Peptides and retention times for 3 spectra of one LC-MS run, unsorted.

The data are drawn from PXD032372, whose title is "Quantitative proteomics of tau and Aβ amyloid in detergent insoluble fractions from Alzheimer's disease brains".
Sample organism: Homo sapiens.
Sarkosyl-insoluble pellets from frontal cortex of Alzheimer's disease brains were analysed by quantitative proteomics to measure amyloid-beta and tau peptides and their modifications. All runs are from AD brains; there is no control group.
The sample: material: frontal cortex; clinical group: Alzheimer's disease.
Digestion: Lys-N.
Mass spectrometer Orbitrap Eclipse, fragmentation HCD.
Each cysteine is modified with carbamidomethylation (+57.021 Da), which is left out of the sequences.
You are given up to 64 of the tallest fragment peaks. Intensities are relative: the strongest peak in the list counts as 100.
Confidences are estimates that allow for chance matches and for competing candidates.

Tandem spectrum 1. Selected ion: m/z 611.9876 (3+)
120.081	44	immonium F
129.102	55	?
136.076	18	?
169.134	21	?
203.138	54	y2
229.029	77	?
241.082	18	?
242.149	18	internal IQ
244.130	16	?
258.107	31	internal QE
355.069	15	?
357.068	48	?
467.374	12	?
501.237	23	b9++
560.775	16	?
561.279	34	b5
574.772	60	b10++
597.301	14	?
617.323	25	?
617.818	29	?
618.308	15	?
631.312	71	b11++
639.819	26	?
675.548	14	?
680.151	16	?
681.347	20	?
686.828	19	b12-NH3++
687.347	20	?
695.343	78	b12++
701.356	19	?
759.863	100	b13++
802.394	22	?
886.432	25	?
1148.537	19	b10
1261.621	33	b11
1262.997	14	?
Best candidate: KSCGKPVEDFIQELLA (0.90)
Retention time: 98.9 min

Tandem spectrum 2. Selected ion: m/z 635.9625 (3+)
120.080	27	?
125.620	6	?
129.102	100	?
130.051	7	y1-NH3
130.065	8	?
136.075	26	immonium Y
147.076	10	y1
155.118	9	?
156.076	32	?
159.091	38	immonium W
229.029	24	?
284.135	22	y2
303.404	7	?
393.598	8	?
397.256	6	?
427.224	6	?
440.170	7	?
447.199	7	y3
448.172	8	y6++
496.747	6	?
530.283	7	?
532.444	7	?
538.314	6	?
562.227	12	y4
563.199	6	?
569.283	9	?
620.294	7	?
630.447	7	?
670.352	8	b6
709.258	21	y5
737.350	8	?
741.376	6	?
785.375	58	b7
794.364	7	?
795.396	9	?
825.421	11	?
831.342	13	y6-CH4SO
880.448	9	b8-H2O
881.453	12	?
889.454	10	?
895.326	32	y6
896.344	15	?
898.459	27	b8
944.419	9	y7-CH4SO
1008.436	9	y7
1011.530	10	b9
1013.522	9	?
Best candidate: KIAENNDLLWM[Oxidation]DYHQ (0.99)
Retention time: 65.8 min

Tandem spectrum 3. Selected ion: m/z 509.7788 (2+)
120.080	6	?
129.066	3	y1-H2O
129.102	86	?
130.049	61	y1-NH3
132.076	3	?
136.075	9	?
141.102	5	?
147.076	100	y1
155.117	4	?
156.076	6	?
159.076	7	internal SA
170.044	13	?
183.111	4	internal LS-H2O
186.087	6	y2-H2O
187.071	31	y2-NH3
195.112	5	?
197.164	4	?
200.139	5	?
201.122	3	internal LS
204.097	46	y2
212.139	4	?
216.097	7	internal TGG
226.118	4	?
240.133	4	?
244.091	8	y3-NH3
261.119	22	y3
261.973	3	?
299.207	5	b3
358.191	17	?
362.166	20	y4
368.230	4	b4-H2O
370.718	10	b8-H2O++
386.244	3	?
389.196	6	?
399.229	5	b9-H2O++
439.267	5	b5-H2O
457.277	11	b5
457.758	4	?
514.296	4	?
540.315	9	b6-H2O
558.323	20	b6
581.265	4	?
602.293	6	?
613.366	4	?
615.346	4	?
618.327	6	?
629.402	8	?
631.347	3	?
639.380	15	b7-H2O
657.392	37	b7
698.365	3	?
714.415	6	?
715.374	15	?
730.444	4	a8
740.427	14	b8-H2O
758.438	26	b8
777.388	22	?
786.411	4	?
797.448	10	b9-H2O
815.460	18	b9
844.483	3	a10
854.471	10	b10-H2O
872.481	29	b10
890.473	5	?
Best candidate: KGLSATVTGGQ (0.99)
Retention time: 30.1 min